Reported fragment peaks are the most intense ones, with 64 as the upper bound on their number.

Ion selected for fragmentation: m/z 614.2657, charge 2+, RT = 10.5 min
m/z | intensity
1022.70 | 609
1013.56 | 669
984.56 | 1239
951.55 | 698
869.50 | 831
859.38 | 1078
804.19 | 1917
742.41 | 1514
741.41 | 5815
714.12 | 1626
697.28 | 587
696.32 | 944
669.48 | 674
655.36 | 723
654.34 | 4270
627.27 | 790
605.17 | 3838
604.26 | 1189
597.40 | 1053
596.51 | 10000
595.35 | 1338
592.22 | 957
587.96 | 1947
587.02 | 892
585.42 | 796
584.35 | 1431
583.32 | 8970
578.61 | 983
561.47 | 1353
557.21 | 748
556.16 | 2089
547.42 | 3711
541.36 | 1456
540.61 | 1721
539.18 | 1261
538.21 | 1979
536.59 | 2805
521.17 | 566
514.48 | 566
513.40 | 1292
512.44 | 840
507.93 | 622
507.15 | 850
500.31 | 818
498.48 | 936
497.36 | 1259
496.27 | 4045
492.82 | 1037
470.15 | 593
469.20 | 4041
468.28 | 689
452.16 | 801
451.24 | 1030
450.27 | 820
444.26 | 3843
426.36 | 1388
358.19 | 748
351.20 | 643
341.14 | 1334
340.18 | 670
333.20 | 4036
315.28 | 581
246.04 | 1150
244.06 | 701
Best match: ENDQSASYSAR [0.99]
Modifications: none | Chemical formula: C48H74N16O22 | Intensity explained: 45% | Bonds covered: 8 of 10 | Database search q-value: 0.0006 | Source protein: Serine protease Do-like HtrA (htrA, O34358) | Location: 22-32 | Protein's organism: Bacillus subtilis | Neutral mass: 1226.517 Da
Fragment assignments:
* 244.06 = b2
* 246.04 = y2
* 315.28 = y3-H2O
* 333.20 = y3
* 341.14 = b3-H2O
* 469.20 = b4-H2O
* 492.82 = y9++
* 496.27 = y4
* 497.36 = y4 isotope
* 556.16 = b5-H2O
* 583.32 = y5
* 584.35 = y5 isotope
* 605.17 = precursor-H2O++
* 627.27 = b6-H2O
* 654.34 = y6
* 655.36 = y6 isotope
* 741.41 = y7
* 742.41 = y7 isotope
* 869.50 = y8
* 984.56 = y9

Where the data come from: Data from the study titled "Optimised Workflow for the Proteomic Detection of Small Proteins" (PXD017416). Organism of origin: Bacillus subtilis subsp. subtilis str. 168. Recorded for this sample: strain: 168 trp+; material: cells (intracellular proteins); extract: Lys-C digest; method: LTQ Orbitrap Elite, CID. MS/MS fragmentation: CID. Low-resolution MS/MS; allow 0.5 m/z on fragment masses.